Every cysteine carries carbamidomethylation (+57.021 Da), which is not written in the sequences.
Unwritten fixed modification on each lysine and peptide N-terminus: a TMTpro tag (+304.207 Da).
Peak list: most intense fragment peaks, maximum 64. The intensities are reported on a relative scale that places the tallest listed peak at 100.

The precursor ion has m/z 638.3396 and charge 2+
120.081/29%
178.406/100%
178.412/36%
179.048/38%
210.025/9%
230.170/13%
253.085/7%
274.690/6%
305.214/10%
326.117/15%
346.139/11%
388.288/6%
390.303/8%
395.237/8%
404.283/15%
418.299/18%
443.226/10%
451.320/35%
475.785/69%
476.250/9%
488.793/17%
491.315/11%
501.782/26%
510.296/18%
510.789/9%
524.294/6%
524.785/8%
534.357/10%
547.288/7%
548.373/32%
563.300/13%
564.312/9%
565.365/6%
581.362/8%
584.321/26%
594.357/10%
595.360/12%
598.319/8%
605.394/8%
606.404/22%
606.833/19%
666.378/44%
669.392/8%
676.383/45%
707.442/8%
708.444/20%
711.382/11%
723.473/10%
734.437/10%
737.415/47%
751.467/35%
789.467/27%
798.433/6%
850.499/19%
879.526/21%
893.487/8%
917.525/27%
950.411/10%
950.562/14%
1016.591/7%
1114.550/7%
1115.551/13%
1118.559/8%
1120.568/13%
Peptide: LYGIQAFC - 99%
Modified residues: only the fixed ones
Calculated mass: 1274.6654 Da
Precursor error: -0.6 ppm
Share of listed intensity explained: 18%
Bond coverage: 6 of 7
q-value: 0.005
Protein's organism: Homo sapiens
Measured neutral mass: 1274.665 Da
Order not shown by the fragments: G3-I4
Fragment assignments: 179.048 -> y1, 326.117 -> y2, 418.299 -> b1, 581.362 -> b2, 751.467 -> b4, 879.526 -> b5, 950.562 -> b6, 390.303 -> a1, 723.473 -> a4, 120.081 -> imm F, 305.214 -> cleaved tag

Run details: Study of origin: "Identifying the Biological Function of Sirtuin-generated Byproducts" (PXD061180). The biological material was derived from Homo sapiens. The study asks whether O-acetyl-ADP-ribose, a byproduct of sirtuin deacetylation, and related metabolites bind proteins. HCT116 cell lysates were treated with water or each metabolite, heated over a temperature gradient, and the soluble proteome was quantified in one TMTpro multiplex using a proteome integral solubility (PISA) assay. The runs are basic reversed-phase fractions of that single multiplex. Conditions of this sample: strain: HCT116; material: cell lysate; extract: soluble fraction after 48-58 °C heat gradient; multiplexed treatments: water control, O-acetyl-ADP-ribose, ADP-ribose, nicotinamide, NAD, AMP (1 mM each). Proteolysis: trypsin. Acquisition details: instrument Orbitrap Fusion Lumos, fragmentation HCD.